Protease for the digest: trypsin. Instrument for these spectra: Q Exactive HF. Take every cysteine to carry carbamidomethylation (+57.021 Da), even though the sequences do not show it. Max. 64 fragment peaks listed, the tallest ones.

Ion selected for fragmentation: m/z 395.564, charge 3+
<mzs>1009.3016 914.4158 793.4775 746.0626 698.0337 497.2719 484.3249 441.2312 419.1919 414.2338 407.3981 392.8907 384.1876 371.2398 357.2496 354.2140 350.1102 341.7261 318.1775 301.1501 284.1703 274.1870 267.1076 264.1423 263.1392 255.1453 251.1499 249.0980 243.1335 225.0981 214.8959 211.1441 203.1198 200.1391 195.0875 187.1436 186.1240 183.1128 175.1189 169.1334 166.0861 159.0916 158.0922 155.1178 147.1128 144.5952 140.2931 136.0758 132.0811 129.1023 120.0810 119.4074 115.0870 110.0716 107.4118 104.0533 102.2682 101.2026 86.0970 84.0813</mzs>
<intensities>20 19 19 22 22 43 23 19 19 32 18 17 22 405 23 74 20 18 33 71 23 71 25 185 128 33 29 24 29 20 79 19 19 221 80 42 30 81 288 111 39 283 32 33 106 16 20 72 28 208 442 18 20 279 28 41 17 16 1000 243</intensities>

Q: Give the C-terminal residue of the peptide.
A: Arginine, R.

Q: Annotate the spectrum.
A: 84.0813 -> Imm-K-NH3, 86.0970 -> Imm-L/I, 158.0922 -> y1-NH3, 159.0916 -> Imm-W, 175.1189 -> y1, 186.1240 -> b2, 211.1441 -> LP internal, 274.1870 -> y2, 301.1501 -> b3, 354.2140 -> y3-NH3, 371.2398 -> y3, 414.2338 -> b4, 484.3249 -> y4, 497.2719 -> b5-H2O

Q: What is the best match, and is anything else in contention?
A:
1) KGDITWLPVR	99%